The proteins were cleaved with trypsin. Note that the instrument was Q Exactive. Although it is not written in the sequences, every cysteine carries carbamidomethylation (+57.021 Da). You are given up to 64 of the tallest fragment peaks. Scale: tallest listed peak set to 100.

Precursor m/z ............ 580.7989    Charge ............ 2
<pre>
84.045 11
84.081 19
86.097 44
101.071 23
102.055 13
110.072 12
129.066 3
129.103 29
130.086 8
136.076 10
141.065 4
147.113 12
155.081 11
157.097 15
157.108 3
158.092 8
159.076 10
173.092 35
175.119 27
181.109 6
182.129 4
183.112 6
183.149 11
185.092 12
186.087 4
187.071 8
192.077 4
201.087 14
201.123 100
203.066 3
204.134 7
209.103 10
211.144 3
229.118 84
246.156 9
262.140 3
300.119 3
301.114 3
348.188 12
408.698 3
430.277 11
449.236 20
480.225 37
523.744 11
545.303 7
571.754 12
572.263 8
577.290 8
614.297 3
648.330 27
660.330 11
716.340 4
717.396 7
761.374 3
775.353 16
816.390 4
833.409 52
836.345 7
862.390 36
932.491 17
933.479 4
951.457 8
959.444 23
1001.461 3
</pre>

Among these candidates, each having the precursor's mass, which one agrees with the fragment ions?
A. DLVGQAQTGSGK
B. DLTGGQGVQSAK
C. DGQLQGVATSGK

Choice A (DLVGQAQTGSGK). Totals of matched b and y ions: 8 for A, 5 for B and 3 for C.

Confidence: almost certain, 99%
Fragment assignments: Imm-Q-NH3 (84.045), Imm-K-NH3 (84.081), Imm-L/I (86.097), Imm-Q (101.071), y(1)-H2O (129.103), y(1)-NH3 (130.086), internal TG-H2O (141.065), y(1) (147.113), internal VG (157.097), internal GQ-CO (158.092), internal TG (159.076), internal GQ (186.087), a(2) (201.123), y(2) (204.134), b(2) (229.118), y(4) (348.188), y(9)-NH3^2+ (408.698), y(5) (449.236), y(6) (577.290), y(7) (648.330), y(9)-NH3 (816.390), y(9) (833.409)